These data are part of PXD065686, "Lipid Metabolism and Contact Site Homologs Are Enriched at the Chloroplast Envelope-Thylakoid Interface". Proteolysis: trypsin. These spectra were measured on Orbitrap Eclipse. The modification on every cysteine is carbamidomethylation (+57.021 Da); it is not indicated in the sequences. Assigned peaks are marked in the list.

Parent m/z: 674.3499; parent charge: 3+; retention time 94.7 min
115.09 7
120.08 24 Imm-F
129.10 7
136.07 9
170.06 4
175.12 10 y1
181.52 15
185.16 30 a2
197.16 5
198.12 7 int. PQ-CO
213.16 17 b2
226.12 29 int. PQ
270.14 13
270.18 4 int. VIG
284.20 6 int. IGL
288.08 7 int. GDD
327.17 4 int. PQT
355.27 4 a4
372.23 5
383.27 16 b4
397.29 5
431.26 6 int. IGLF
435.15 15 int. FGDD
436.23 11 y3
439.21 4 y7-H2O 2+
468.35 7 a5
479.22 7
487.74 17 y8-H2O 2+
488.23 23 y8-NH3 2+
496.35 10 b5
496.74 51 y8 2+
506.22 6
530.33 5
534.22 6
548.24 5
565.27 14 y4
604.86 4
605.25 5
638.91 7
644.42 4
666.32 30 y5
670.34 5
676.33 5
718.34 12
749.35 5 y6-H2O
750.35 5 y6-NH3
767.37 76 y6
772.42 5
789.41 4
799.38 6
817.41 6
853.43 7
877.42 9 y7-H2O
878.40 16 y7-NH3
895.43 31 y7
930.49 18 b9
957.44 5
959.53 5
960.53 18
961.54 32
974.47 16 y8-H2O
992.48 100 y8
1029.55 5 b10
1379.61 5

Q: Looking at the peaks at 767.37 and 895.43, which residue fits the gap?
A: With a residue mass of 128.06, glutamine (Q) matches the gap of 128.06.

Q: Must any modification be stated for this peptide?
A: None.

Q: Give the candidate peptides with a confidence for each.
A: IVIGLFGDDVPQTTENFR - 99%